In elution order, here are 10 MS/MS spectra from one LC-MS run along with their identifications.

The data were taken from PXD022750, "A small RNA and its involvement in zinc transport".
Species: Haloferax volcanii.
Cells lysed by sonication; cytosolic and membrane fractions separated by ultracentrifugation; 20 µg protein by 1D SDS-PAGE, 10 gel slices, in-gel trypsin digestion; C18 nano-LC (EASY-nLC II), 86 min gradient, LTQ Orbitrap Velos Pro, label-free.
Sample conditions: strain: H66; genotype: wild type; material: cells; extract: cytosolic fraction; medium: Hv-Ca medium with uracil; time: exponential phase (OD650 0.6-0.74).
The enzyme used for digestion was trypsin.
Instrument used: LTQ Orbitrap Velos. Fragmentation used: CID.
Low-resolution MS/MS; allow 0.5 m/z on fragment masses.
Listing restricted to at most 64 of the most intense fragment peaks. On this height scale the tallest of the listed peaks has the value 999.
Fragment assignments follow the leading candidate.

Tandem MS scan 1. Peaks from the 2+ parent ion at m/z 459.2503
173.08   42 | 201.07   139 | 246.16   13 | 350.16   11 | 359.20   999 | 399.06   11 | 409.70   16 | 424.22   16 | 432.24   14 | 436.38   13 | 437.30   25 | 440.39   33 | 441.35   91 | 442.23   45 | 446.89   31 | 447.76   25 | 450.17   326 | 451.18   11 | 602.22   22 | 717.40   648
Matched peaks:
246.16,y2
717.40,y7
359.20,y7^2
201.07,b2
602.22,y6-H2O
173.08,a2
450.17,precursor-H2O^2
Possible peptides:
- VTPTSGEVK | confident
Share of listed intensity explained: 86%
Backbone bonds with an ion: 2 of 8
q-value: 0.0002

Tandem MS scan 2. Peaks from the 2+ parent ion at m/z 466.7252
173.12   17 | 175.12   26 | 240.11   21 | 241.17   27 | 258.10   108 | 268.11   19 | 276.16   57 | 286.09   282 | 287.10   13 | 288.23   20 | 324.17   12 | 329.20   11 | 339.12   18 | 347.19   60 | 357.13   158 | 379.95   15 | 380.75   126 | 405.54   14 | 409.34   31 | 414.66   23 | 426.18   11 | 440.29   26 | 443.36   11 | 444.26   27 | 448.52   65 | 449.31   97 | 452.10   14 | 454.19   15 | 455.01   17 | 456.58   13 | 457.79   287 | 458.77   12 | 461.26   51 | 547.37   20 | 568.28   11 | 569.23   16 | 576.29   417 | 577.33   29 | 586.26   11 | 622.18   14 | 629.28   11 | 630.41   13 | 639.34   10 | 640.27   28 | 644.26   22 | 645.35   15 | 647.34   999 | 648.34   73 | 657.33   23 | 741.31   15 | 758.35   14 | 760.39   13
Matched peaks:
175.12,y1
276.16,y2
347.19,y3
461.26,y4
576.29,y5
647.34,y6
380.75,y7^2
409.34,y8^2
286.09,b3
357.13,b4
657.33,b7
640.27,b7-NH3
258.10,a3
457.79,precursor-H2O^2
577.33,y5 M+1
648.34,y6 M+1
Possible peptides:
- DGLADNATR | confident
Share of listed intensity explained: 80%
Backbone bonds with an ion: 8 of 8
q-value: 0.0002

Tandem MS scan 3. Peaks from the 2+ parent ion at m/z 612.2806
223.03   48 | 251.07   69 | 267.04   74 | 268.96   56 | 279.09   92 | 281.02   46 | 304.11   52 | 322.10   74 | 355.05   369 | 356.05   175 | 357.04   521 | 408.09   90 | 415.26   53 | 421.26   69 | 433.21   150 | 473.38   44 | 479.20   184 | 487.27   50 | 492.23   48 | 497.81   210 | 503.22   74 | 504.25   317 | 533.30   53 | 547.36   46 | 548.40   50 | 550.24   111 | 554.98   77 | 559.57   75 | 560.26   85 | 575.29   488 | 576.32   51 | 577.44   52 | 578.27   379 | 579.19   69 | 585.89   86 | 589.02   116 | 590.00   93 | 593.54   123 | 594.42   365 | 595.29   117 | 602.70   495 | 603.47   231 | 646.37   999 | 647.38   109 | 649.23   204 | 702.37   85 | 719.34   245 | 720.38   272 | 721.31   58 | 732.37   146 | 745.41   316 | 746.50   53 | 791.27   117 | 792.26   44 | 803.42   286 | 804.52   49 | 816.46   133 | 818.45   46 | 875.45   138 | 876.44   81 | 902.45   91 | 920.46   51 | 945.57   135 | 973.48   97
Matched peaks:
304.11,y2
433.21,y3
504.25,y4
575.29,y5
646.37,y6
745.41,y7
816.46,y8
945.57,y9
473.38,y9^2
279.09,b2
408.09,b3
479.20,b4
578.27,b5
649.23,b6
720.38,b7
791.27,b8
920.46,b9
415.26,y3-H2O
487.27,y4-NH3
560.26,b5-H2O
702.37,b7-H2O
902.45,b9-H2O
251.07,a2
550.24,a5
576.32,y5 M+1
579.19,b5 M+1
647.38,y6 M+1
721.31,b7 M+1
746.50,y7 M+1
792.26,b8 M+1
Possible peptides:
- YDEAVAAAEER | confident
Share of listed intensity explained: 51%
Backbone bonds with an ion: 8 of 10
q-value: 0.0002

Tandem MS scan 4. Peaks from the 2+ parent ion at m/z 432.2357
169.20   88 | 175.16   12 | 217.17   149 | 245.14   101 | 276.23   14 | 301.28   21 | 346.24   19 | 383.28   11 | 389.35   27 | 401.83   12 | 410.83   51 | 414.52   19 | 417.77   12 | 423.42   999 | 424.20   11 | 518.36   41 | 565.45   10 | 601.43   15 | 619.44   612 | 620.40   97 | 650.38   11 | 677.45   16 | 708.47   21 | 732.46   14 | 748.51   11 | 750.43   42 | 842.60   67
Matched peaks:
175.16,y1
276.23,y2
389.35,y3
518.36,y4
619.44,y5
750.43,y6
245.14,b2
346.24,b3
301.28,y5-H2O^2
217.17,a2
423.42,precursor-H2O^2
620.40,y5 M+1
Possible peptides:
- IMTELTR | confident
Share of listed intensity explained: 85%
Backbone bonds with an ion: 6 of 6
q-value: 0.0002

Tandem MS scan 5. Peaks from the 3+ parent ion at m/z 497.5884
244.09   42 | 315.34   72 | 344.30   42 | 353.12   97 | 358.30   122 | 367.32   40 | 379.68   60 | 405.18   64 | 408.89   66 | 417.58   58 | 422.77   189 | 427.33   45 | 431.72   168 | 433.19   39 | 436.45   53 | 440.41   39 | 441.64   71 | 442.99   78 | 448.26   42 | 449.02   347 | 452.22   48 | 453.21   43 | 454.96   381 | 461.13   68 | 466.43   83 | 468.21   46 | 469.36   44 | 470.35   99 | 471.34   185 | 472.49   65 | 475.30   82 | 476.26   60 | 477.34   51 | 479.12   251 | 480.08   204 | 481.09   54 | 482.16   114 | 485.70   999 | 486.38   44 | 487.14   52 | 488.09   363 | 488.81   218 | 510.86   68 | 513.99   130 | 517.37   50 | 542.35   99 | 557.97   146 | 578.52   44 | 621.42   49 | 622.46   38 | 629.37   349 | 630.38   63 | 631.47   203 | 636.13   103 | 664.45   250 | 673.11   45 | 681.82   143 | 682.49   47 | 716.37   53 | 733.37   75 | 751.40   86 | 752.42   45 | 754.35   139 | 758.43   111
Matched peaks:
244.09,y2
471.34,y4
542.35,y5
629.37,y6
758.43,y7
557.97,y10^2
631.47,y11^2
681.82,y12^2
454.96,y12^3
733.37,b7
431.72,b8^2
475.30,b9^2
510.86,b10^2
422.77,b8-H2O^2
466.43,b9-H2O^2
358.30,y3 or b7-H2O^2
472.49,y4 M+1
630.38,y6 M+1
Possible peptides:
- GATM[Oxidation]DKIESALNPK | confident
Share of listed intensity explained: 34%
Backbone bonds with an ion: 8 of 13
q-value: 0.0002

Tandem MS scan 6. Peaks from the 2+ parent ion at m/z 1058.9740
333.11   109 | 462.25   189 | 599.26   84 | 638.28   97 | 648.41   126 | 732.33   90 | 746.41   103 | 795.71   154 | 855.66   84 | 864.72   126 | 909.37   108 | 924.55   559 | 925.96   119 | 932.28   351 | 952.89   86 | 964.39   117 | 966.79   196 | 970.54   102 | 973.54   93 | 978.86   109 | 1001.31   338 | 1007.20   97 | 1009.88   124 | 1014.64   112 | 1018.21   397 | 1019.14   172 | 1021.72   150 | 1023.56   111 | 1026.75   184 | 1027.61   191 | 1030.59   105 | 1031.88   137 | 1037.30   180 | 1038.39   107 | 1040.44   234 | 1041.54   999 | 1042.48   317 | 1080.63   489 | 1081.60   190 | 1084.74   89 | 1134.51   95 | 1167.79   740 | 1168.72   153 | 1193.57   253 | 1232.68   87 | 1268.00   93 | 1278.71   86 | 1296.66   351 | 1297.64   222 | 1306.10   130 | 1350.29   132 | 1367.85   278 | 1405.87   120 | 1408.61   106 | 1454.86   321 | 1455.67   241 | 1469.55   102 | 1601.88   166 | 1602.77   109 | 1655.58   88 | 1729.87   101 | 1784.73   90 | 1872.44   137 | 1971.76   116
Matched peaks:
333.11,y3
462.25,y4
648.41,y6
795.71,y7
924.55,y8
1023.56,y9
1080.63,y10
1167.79,y11
1296.66,y12
1367.85,y13
1454.86,y14
1601.88,y15
1729.87,y16
1037.30,b10
1193.57,b12
1469.55,b14
1655.58,b16
1784.73,b17
1278.71,y12-H2O
732.33,b7-H2O
1038.39,b10 M+1
1081.60,y10 M+1
1168.72,y11 M+1
1297.64,y12 M+1
1455.67,y14 M+1
1602.77,y15 M+1
Possible peptides:
- ATQSQM[Oxidation]SAESGVEM[Oxidation]SVESVK | confident
Share of listed intensity explained: 47%
Backbone bonds with an ion: 13 of 19
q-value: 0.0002

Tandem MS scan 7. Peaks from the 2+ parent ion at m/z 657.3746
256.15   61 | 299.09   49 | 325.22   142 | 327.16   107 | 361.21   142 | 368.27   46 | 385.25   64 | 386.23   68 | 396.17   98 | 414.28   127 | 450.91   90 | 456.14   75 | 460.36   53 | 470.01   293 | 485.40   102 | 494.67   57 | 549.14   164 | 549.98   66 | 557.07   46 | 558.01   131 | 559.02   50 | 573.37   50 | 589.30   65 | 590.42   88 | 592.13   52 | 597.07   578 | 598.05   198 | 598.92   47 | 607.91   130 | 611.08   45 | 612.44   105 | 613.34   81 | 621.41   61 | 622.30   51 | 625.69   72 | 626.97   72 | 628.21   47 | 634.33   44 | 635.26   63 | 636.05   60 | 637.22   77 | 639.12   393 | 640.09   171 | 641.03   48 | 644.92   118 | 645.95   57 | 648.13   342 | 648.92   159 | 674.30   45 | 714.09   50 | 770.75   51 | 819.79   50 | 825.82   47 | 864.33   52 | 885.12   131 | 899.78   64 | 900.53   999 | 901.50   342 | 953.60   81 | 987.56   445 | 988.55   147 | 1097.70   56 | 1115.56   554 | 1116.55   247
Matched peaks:
361.21,y3
460.36,y4
573.37,y5
900.53,y8
450.91,y8^2
987.56,y9
1115.56,y11
607.91,y12^2
327.16,b4
414.28,b5
953.60,b10
485.40,y9-H2O^2
396.17,b5-H2O
386.23,a5
648.13,precursor-H2O^2
901.50,y8 M+1
988.55,y9 M+1
1116.55,y11 M+1
Possible peptides:
- VVGASPETLVSVR | confident
Share of listed intensity explained: 48%
Backbone bonds with an ion: 7 of 12
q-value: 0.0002

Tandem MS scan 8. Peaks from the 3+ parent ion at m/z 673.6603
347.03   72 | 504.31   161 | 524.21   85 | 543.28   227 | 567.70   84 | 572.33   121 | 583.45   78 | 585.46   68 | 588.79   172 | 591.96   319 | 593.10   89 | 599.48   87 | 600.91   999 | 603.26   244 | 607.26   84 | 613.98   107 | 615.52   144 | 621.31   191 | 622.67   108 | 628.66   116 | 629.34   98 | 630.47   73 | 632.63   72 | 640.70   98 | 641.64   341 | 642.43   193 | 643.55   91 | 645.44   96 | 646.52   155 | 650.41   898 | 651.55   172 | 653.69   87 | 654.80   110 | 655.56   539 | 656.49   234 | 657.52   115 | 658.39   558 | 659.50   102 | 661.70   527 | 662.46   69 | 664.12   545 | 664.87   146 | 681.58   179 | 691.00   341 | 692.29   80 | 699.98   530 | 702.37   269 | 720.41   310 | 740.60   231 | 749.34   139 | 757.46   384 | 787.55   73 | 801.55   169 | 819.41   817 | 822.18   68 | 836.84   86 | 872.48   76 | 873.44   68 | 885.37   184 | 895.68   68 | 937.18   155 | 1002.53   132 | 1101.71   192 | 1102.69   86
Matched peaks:
543.28,y5
658.39,y6
757.46,y7
885.37,y8
572.33,y11^2
600.91,y12^2
650.41,y13^2
699.98,y14^2
749.34,y15^2
621.31,b6
720.41,b7
819.41,b8
524.21,b11^2
681.58,b14^2
787.55,b16^2
872.48,b18^2
822.18,y16-H2O^2
504.31,b5-H2O
603.26,b6-H2O
702.37,b7-H2O
659.50,y6 M+1
Possible peptides:
- EGGDYVVVGNGSQVDPVAEK | confident
Share of listed intensity explained: 49%
Backbone bonds with an ion: 12 of 19
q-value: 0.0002

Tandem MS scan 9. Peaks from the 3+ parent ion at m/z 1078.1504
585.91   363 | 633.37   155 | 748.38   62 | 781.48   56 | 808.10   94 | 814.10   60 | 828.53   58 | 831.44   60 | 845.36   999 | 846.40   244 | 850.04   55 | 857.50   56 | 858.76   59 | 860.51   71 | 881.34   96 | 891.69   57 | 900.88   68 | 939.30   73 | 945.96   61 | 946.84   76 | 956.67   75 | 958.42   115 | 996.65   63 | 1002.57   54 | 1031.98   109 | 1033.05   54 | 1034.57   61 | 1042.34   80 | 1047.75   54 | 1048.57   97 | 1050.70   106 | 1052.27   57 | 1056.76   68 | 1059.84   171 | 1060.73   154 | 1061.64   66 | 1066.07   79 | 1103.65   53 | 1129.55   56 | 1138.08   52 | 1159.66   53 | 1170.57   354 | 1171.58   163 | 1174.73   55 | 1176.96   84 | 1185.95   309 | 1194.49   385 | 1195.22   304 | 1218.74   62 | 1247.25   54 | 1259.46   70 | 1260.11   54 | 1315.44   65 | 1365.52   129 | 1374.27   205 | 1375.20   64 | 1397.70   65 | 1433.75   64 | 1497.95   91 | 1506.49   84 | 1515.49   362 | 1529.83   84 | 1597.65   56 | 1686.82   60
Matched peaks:
633.37,y6
748.38,y7
845.36,y8
1170.57,y11
585.91,y11^2
1529.83,y14
857.50,y16^2
1066.07,y21^2
1195.22,y24^2
1259.46,y25^2
1374.27,y28^2
1159.66,b13
1031.98,b22^2
1194.49,b25^2
1515.49,b31^2
808.10,b18-H2O^2
1686.82,b19-NH3
1506.49,b31-H2O^2
958.42,y9 or b10
1185.95,b25-H2O^2 or y24-H2O^2
1365.52,y28-NH3^2 or y28-H2O^2
846.40,y8 M+1
1171.58,y11 M+1
Possible peptides:
- LSVSVTGAENGSGDSASLADDEPDIPDPM[Oxidation]NAGK | fairly confident
Share of listed intensity explained: 63%
Backbone bonds with an ion: 12 of 32
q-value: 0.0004

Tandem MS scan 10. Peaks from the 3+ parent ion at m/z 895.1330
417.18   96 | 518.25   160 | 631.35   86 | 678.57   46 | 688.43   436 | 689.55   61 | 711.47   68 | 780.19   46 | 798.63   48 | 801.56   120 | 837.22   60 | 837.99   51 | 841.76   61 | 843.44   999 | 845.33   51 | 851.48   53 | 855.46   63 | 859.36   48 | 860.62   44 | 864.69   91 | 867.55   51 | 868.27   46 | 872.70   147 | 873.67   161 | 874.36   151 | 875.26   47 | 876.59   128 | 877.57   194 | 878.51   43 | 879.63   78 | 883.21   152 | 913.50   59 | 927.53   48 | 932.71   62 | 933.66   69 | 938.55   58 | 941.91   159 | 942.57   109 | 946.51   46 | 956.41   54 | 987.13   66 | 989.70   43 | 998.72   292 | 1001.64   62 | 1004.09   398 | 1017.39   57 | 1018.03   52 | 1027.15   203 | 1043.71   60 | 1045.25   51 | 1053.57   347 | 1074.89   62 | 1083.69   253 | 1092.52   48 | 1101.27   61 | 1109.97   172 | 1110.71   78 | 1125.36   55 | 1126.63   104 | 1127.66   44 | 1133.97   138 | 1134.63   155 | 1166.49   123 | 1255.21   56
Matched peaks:
417.18,y3
518.25,y4
631.35,y5
688.43,y6
801.56,y7
872.70,y8
1001.64,y9
864.69,y16^2
987.13,y19^2
1043.71,y20^2
711.47,b7
1126.63,b12
941.91,b19^2
998.72,b20^2
1027.15,b21^2
1083.69,b22^2
1133.97,b23^2
1255.21,b25^2
867.55,b9-H2O
938.55,b10-H2O
1018.03,b21-H2O^2
689.55,y6 M+1
1127.66,b12 M+1
Possible peptides:
- QVIDAALSSAGLDAEQLEAIGITNQR | fairly confident
Share of listed intensity explained: 38%
Backbone bonds with an ion: 12 of 25
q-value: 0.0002